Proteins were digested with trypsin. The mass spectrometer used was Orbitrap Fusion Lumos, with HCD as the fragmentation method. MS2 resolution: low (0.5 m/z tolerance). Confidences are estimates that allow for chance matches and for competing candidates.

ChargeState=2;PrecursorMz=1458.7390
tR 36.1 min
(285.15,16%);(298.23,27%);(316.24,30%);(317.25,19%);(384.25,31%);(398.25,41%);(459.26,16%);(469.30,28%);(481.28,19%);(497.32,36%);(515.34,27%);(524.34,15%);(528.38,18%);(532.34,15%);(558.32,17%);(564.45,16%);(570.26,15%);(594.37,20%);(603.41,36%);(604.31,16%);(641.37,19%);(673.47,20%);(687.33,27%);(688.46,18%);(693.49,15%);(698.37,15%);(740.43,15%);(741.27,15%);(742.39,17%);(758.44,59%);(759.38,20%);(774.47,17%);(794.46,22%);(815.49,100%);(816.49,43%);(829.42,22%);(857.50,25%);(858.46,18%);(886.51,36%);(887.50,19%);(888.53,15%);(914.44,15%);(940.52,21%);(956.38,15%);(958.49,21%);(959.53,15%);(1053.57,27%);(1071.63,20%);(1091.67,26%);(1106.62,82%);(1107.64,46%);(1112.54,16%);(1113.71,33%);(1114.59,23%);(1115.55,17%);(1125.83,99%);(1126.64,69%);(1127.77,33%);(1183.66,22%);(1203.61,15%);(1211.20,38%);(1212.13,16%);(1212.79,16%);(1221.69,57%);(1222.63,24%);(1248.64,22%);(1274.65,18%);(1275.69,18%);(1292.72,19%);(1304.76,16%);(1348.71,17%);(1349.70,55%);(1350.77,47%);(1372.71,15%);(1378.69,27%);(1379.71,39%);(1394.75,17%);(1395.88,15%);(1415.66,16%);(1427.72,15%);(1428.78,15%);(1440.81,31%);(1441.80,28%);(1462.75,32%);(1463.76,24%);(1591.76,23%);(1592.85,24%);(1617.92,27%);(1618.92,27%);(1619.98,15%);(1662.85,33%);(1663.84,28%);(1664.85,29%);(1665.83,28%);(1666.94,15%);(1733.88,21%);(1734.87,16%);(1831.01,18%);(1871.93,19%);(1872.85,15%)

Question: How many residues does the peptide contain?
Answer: A total of 31 residues.

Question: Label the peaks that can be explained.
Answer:
317.25 y3
469.30 a6
497.32 b6
515.34 y6-17
532.34 y6
594.37 b7
603.41 y7
604.31 y7 13C
693.49 b8
794.46 b9
815.49 y9
816.49 y9 13C
886.51 y10
887.50 y10 13C
1106.62 y12
1107.64 y12 13C
1112.54 y23(2+)
1183.66 b12
1203.61 y13-18
1221.69 y13
1222.63 y13 13C
1274.65 y14-18 or y27(2+)
1292.72 y14
1349.70 y15
1350.77 y15 13C
1462.75 y16
1463.76 y16 13C
1591.76 y17
1592.85 y17 13C
1662.85 y18
1663.84 y18 13C
1733.88 y19
1734.87 y19 13C

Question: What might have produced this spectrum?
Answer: VIVGGAPVTPEYAAEIGADGYAPDAGSAAVK
Probability correct: 0.99

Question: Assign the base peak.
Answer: The annotation at m/z 815.49 is y9, which stands for the last 9 residues (PDAGSAAVK), charge 1+.

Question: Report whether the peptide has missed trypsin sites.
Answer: None.

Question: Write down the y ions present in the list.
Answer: y3, y6, y7, y9, y10, y12, y13, y14, y15, y16, y17, y18, y19 and y23.